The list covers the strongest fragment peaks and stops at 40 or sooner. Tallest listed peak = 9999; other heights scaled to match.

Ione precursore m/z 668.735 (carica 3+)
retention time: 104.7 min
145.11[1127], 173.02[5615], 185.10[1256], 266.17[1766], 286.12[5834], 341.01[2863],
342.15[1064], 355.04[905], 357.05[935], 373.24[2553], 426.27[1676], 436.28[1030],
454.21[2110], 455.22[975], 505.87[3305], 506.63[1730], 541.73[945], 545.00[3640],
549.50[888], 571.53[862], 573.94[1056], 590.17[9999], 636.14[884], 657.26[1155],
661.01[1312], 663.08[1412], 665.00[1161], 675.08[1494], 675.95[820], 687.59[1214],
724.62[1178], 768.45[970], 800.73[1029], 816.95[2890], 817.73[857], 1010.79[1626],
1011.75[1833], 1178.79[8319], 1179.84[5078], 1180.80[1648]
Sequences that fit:
1) (carb)-ELSPSVGIPAPILSIALKR (confidence 90%)
Modifications: carbamylation on the N-terminus
Monoisotopic mass: 2003.1779 Da
Bonds covered: 11 of 18
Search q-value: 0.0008
Observed mass: 2003.183 Da
Order not fixed by the main ion series: G7-I8, P11-I12, S14-R19
Assignments: 590.17 y11++, 1178.79 y11, 286.12 b2, 173.02 b1, 1179.84 y11 13C, 545.00 y16+++, 505.87 y9++, 816.95 y16++, 373.24 b3, 1010.79 y9, 675.08 y13++, 663.08 prec-H2O+++, 687.59 y6, 724.62 y14++, 145.11 a1, 573.94 y17+++, 800.73 y7, 768.45 y15++, 541.73 y10++

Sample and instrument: The sample was sourced from Methylorubrum extorquens PA1. Sample conditions: strain: PA1; material: bacterial cells; setting: in planta (Arabidopsis thaliana phyllosphere). Proteolysis: trypsin. Data were collected with HCD fragmentation on Orbitrap Fusion. MS2 resolution: low (0.5 m/z tolerance).